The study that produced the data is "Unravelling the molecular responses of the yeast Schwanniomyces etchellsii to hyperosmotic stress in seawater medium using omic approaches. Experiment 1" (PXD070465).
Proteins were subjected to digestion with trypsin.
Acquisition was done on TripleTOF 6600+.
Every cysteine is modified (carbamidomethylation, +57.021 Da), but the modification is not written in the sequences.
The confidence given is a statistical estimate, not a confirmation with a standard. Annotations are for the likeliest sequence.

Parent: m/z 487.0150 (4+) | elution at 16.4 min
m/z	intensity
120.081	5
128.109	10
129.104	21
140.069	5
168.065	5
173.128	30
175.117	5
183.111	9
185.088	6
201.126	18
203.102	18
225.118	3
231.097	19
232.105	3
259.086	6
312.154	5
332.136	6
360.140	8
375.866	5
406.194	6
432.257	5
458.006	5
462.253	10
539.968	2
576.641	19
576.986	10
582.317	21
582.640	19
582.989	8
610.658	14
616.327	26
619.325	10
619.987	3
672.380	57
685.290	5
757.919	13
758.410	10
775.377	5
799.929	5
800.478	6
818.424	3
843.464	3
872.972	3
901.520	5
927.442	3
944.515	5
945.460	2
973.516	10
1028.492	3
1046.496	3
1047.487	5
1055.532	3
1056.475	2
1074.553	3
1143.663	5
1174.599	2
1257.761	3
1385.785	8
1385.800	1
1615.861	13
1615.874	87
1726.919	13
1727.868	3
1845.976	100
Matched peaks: 175.117 = y1+; 462.253 = y3+; 672.380 = y5+; 800.478 = y6+; 901.520 = y7+; 1143.663 = y9+; 1385.785 = y11+; 757.919 = y12++; 1615.874 = y13+; 872.972 = y14++; 582.317 = y14+++; 1845.976 = y15+; 201.126 = b2+; 799.929 = y13-NH3++; 1726.919 = y14-H2O+; 1727.868 = y14-NH3+; 183.111 = b2-H2O+; 312.154 = b3-H2O+; 173.128 = a2+; 203.102 = internal TE-CO; 231.097 = internal TE; 360.140 = internal ETE
Assignment: VTETEELNKTKPLWTR [99%]
Modified residues: none; Precursor mass error: -0.4 ppm; Order not shown by the fragments: E6-L7, N8-K9, P12-L13, W14-T15